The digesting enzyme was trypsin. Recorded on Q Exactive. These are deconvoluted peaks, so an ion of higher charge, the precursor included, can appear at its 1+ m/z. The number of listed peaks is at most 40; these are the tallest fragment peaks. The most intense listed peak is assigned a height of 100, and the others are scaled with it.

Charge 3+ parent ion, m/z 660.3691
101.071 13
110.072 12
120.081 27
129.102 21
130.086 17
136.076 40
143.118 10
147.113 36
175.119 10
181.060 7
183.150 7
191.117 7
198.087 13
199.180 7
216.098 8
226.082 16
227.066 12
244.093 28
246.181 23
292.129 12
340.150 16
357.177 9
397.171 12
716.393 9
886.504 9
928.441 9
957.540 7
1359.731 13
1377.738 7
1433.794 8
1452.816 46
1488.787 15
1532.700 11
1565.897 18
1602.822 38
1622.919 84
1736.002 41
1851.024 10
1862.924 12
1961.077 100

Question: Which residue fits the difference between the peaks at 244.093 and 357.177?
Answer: Observed 113.084, residue mass 113.084, matched to leucine or isoleucine (L/I).

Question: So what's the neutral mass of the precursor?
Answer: The expression (m/z − 1.00728) × 3 evaluates to 1978.085 Da.

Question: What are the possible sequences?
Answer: QDLGIERPIAGLNENIVK [99%]

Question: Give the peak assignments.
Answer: 147.113 y1; 246.181 y2; 716.393 y6; 886.504 y8; 957.540 y9; 1452.816 y13; 1565.897 y14; 1622.919 y15; 1736.002 y16; 1851.024 y17; 244.093 b2; 357.177 b3; 1377.738 b13; 129.102 y1-H2O; 130.086 y1-NH3; 226.082 b2-H2O; 227.066 b2-NH3; 340.150 b3-NH3; 397.171 b4-NH3; 1359.731 b13-H2O; 1488.787 b14-H2O; 1602.822 b15-H2O; 101.071 a1; 216.098 a2